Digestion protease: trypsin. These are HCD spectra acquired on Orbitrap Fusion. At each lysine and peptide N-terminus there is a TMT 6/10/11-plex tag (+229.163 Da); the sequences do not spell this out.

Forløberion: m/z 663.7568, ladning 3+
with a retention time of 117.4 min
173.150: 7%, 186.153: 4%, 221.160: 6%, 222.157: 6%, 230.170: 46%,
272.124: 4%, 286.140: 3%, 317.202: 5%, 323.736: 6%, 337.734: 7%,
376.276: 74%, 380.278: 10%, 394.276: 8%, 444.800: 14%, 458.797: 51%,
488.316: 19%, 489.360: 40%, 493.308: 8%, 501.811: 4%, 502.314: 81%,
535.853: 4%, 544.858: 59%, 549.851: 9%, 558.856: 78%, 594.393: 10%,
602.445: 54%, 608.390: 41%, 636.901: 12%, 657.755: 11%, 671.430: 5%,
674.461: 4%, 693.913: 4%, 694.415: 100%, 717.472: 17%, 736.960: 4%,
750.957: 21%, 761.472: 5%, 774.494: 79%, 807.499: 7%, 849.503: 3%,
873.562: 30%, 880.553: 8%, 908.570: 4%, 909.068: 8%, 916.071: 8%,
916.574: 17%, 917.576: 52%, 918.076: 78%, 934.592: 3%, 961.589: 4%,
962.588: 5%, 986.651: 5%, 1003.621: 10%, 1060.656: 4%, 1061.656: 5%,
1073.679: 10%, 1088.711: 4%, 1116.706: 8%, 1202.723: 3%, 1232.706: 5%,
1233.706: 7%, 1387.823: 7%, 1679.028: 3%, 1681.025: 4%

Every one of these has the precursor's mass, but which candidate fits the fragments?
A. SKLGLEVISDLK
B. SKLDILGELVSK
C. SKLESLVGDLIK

C fits best. Matching the b and y ions to the spectrum gives 9 for A, 7 for B and 24 for C.

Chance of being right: 99%
Assignments:
376.276: y1
489.360: y2
602.445: y3
717.472: y4
774.494: y5
873.562: y6
986.651: y7
1073.679: y8
1202.723: y9
317.202: b1
674.461: b2
337.734: b2 2+
394.276: b3 2+
458.797: b4 2+
1003.621: b5
502.314: b5 2+
1116.706: b6
558.856: b6 2+
608.390: b7 2+
636.901: b8 2+
1387.823: b9
694.415: b9 2+
750.957: b10 2+
807.499: b11 2+
493.308: b5-H2O 2+
549.851: b6-H2O 2+
1088.711: a6
657.755: p-H2O 3+
272.124: VGD internal
286.140: GDL internal
230.170: whole tag